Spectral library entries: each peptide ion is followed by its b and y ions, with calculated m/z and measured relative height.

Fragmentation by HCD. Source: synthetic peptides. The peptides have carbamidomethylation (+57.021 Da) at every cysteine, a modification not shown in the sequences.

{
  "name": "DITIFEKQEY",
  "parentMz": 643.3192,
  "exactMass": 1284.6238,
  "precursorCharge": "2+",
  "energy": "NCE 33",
  "peakList": [[182.081, 62, "y(1)"], [229.118, 86, "b(2)"], [311.124, 2, "y(2)"], [330.166, 84, "b(3)"], [439.182, 12, "y(3)"], [443.250, 9, "b(4)"], [567.277, 58, "y(4)"], [590.318, 4, "b(5)"], [696.320, 35, "y(5)"], [719.361, 4, "b(6)"], [843.388, 100, "y(6)"], [847.456, 2, "b(7)"], [956.472, 21, "y(7)"], [975.515, 14, "b(8)"], [1057.520, 21, "y(8)"], [1104.557, 11, "b(9)"]]
}

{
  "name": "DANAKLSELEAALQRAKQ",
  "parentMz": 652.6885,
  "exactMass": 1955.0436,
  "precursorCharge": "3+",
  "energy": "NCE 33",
  "peakList": [[147.076, 100, "y(1)"], [187.071, 34, "b(2)"], [275.171, 17, "y(2)"], [301.114, 54, "b(3)"], [315.688, 6, "y(5)(2+)"], [346.208, 8, "y(3)"], [372.151, 40, "b(4)"], [372.230, 26, "y(6)(2+)"], [407.748, 25, "y(7)(2+)"], [415.206, 7, "b(8)(2+)"], [443.267, 36, "y(8)(2+)"], [471.748, 12, "b(9)(2+)"], [500.246, 10, "b(5)"], [502.310, 28, "y(4)"], [507.788, 12, "y(9)(2+)"], [536.269, 39, "b(10)(2+)"], [564.330, 8, "y(10)(2+)"], [571.788, 17, "b(11)(2+)"], [607.307, 5, "b(12)(2+)"], [613.330, 36, "b(6)"], [628.852, 5, "y(11)(2+)"], [630.368, 80, "y(5)"], [663.849, 3, "b(13)(2+)"], [672.367, 25, "y(12)(2+)"], [700.362, 16, "b(7)"], [728.910, 32, "y(13)(2+)"], [743.452, 78, "y(6)"], [792.957, 35, "y(14)(2+)"], [805.928, 7, "b(15)(2+)"], [814.489, 73, "y(7)"], [828.476, 19, "y(15)(2+)"], [829.405, 53, "b(8)"], [841.447, 7, "b(16)(2+)"], [885.526, 66, "y(8)"], [905.495, 21, "b(17)(2+)"], [942.489, 28, "b(9)"], [1014.569, 22, "y(9)"], [1071.532, 11, "b(10)"], [1127.653, 3, "y(10)"], [1142.569, 4, "b(11)"], [1213.606, 5, "b(12)"], [1256.696, 2, "y(11)"], [1343.728, 3, "y(12)"]]
}

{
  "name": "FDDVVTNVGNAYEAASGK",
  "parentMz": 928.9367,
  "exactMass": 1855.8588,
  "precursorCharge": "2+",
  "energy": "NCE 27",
  "peakList": [[147.113, 2, "y(1)"], [204.134, 7, "y(2)"], [263.103, 6, "b(2)"], [291.166, 18, "y(3)"], [362.203, 12, "y(4)"], [378.130, 62, "b(3)"], [433.241, 15, "y(5)"], [477.198, 47, "b(4)"], [562.283, 11, "y(6)"], [576.266, 19, "b(5)"], [641.307, 2, "y(13)(2+)"], [677.314, 8, "b(6)"], [690.841, 1, "y(14)(2+)"], [725.346, 14, "y(7)"], [791.357, 8, "b(7)"], [796.384, 9, "y(8)"], [855.402, 4, "y(17)(2+)"], [890.425, 17, "b(8)"], [910.427, 11, "y(9)"], [967.448, 100, "y(10)"], [1061.490, 1, "b(10)"], [1066.516, 25, "y(11)"], [1132.527, 2, "b(11)"], [1180.559, 32, "y(12)"], [1281.607, 69, "y(13)"], [1380.675, 30, "y(14)"], [1479.744, 1, "y(15)"]]
}

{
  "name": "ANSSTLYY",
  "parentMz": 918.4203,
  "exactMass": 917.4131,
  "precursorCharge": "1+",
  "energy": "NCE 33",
  "peakList": [[182.081, 9, "y(1)"], [186.087, 86, "b(2)"], [273.119, 100, "b(3)"], [345.145, 94, "y(2)"], [360.151, 6, "b(4)"], [458.229, 7, "y(3)"], [461.199, 20, "b(5)"], [574.283, 22, "b(6)"], [737.346, 6, "b(7)"]]
}

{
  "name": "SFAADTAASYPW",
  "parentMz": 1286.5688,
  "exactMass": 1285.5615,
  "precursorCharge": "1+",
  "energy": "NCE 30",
  "peakList": [[205.097, 7, "y(1)"], [235.108, 16, "b(2)"], [302.150, 100, "y(2)"], [306.145, 32, "b(3)"], [377.182, 21, "b(4)"], [465.213, 16, "y(3)"], [492.209, 23, "b(5)"], [552.245, 4, "y(4)"], [593.257, 27, "b(6)"], [664.294, 28, "b(7)"], [735.331, 14, "b(8)"], [822.363, 11, "b(9)"]]
}

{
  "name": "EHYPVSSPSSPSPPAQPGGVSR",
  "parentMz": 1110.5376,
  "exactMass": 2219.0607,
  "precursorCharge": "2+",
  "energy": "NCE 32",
  "peakList": [[267.109, 81, "b(2)"], [430.172, 100, "b(3)"], [572.315, 48, "y(6)"], [626.293, 8, "b(5)"], [710.863, 9, "y(15)(2+)"], [895.955, 29, "y(19)(2+)"], [965.516, 50, "y(10)"], [977.487, 20, "y(20)(2+)"], [1149.601, 43, "y(12)"], [1236.633, 15, "y(13)"], [1255.559, 9, "b(12)"], [1420.718, 75, "y(15)"], [1507.750, 19, "y(16)"], [1594.782, 27, "y(17)"], [1790.903, 60, "y(19)"]]
}

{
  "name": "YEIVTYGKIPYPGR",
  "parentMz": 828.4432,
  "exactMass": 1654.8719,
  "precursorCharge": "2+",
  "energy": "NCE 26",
  "peakList": [[293.113, 57, "b(2)"], [329.193, 21, "y(3)"], [406.197, 50, "b(3)"], [505.266, 14, "b(4)"], [576.314, 21, "y(10)(2+)"], [589.309, 100, "y(5)"], [606.313, 7, "b(5)"], [625.848, 29, "y(11)(2+)"], [682.390, 43, "y(12)(2+)"], [702.393, 36, "y(6)"], [746.912, 7, "y(13)(2+)"], [830.488, 14, "y(7)"], [887.510, 57, "y(8)"], [1050.573, 36, "y(9)"], [1067.577, 36, "b(9)"], [1151.621, 57, "y(10)"], [1250.689, 21, "y(11)"]]
}

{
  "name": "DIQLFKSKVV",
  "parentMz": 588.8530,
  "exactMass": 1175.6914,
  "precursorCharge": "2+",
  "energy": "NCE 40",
  "peakList": [[118.086, 16, "y(1)"], [217.155, 29, "y(2)"], [229.118, 72, "b(2)"], [345.250, 17, "y(3)"], [357.177, 100, "b(3)"], [432.282, 21, "y(4)"], [470.261, 27, "b(4)"], [474.797, 3, "y(8)(2+)"], [530.313, 4, "b(9)(2+)"], [560.377, 24, "y(5)"], [617.329, 4, "b(5)"], [707.445, 22, "y(6)"], [820.529, 14, "y(7)"], [832.456, 12, "b(7)"], [948.588, 6, "y(8)"], [960.551, 5, "b(8)"]]
}

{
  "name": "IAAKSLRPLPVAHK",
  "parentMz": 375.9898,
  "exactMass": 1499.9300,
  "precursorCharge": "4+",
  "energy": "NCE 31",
  "peakList": [[142.589, 2, "y(2)(2+)"], [147.113, 33, "y(1)"], [185.128, 27, "b(2)"], [256.166, 3, "b(3)"], [276.169, 7, "y(5)(2+)"], [284.172, 32, "y(2)"], [317.543, 2, "b(9)(3+)"], [355.209, 50, "y(3)"], [370.742, 7, "b(7)(2+)"], [384.261, 4, "b(4)"], [415.931, 10, "y(11)(3+)"], [419.269, 24, "b(8)(2+)"], [439.610, 10, "y(12)(3+)"], [454.277, 21, "y(4)"], [463.289, 24, "y(13)(3+)"], [471.293, 2, "b(5)"], [475.811, 100, "b(9)(2+)"], [515.830, 8, "y(9)(2+)"], [524.337, 5, "b(10)(2+)"], [551.330, 25, "y(5)"], [559.346, 76, "y(10)(2+)"], [573.872, 4, "b(11)(2+)"], [623.393, 27, "y(11)(2+)"], [658.912, 7, "y(12)(2+)"], [664.414, 2, "y(6)"], [761.467, 4, "y(7)"], [837.531, 10, "b(8)"]]
}

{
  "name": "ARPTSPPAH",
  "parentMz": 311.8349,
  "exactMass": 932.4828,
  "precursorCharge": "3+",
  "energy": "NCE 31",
  "peakList": [[156.077, 100, "y(1)"], [162.587, 2, "y(3)(2+)"], [163.103, 2, "b(3)(2+)"], [227.114, 8, "y(2)"], [228.146, 9, "b(2)"], [305.153, 3, "y(6)(2+)"], [305.669, 7, "b(6)(2+)"], [324.167, 10, "y(3)"], [325.198, 4, "b(3)"], [426.246, 2, "b(4)"], [513.278, 15, "b(5)"], [609.299, 3, "y(6)"], [610.331, 21, "b(6)"]]
}

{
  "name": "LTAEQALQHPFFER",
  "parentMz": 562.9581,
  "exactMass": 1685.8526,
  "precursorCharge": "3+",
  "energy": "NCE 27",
  "peakList": [[175.119, 3, "y(1)"], [215.139, 23, "b(2)"], [304.162, 1, "y(2)"], [348.179, 3, "y(5)(2+)"], [415.219, 2, "b(4)"], [416.709, 4, "y(6)(2+)"], [451.230, 2, "y(3)"], [480.738, 2, "y(7)(2+)"], [537.280, 7, "y(8)(2+)"], [572.799, 16, "y(9)(2+)"], [598.298, 1, "y(4)"], [614.314, 2, "b(6)"], [636.828, 17, "y(10)(2+)"], [692.356, 8, "b(12)(2+)"], [695.351, 23, "y(5)"], [701.349, 25, "y(11)(2+)"], [736.868, 100, "y(12)(2+)"], [787.392, 42, "y(13)(2+)"], [832.410, 13, "y(6)"], [960.469, 6, "y(7)"], [1073.553, 3, "y(8)"], [1144.590, 2, "y(9)"]]
}

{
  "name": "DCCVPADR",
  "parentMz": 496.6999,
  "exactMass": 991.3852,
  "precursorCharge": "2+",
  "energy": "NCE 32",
  "peakList": [[175.119, 13, "y(1)"], [229.622, 2, "y(4)(2+)"], [276.065, 20, "b(2)"], [290.146, 1, "y(2)"], [361.183, 2, "y(3)"], [436.096, 14, "b(3)"], [439.186, 2, "y(7)(2+)"], [458.236, 100, "y(4)"], [557.304, 24, "y(5)"], [717.335, 52, "y(6)"]]
}

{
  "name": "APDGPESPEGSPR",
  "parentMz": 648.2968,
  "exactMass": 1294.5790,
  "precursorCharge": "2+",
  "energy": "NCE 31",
  "peakList": [[169.097, 16, "b(2)"], [175.119, 5, "y(1)"], [272.172, 11, "y(2)"], [284.124, 26, "b(3)"], [341.146, 21, "b(4)"], [359.204, 3, "y(3)"], [365.180, 2, "y(7)(2+)"], [416.225, 18, "y(4)"], [438.198, 3, "b(5)"], [478.228, 18, "y(9)(2+)"], [506.738, 12, "y(10)(2+)"], [545.268, 5, "y(5)"], [564.252, 3, "y(11)(2+)"], [567.241, 8, "b(6)"], [612.778, 100, "y(12)(2+)"], [642.321, 78, "y(6)"], [654.273, 8, "b(7)"], [729.353, 52, "y(7)"], [858.395, 9, "y(8)"], [880.368, 4, "b(9)"], [955.448, 49, "y(9)"], [1012.469, 53, "y(10)"], [1127.496, 52, "y(11)"], [1224.549, 3, "y(12)"]]
}